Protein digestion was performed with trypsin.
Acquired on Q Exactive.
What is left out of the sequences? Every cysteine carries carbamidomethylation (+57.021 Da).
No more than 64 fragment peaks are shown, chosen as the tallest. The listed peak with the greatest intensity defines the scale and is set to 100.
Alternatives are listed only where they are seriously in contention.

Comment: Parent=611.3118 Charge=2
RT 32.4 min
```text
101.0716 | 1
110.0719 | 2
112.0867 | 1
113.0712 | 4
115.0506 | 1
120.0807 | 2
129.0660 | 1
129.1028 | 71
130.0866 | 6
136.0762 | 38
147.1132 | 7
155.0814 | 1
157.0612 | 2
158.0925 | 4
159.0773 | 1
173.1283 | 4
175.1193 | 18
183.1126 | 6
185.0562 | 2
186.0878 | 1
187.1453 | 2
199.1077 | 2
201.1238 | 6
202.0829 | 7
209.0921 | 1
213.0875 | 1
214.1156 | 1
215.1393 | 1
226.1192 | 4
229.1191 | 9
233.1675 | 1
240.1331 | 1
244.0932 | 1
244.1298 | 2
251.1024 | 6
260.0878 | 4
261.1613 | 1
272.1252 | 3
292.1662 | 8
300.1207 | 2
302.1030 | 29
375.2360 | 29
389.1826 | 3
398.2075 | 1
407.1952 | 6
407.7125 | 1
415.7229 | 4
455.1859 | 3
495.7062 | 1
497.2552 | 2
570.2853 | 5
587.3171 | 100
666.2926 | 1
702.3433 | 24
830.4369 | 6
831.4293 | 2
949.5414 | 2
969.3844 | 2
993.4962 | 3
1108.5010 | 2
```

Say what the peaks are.
y1 +R 175.1193; y3 +SL 375.2360; y5 +PD 587.3171; y6 +D 702.3433; y7 +K 830.4369; y7^2 415.7229; y8 +Y 993.4962; y8^2 497.2552; b2 +ID 229.1191; y1-NH3 158.0925; y5-NH3 570.2853; a2 201.1238; internal-DP 213.0875; internal-KD 244.1298; internal-YK 292.1662; internal-PDS 300.1207; internal-DYK 407.1952; Imm-R-NH3 112.0867; Imm-Y 136.0762

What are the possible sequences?
#1 IDYKDPDSLR, 0.99

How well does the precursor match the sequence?
The m/z calculates to 611.3091, so the error is +4.4 ppm.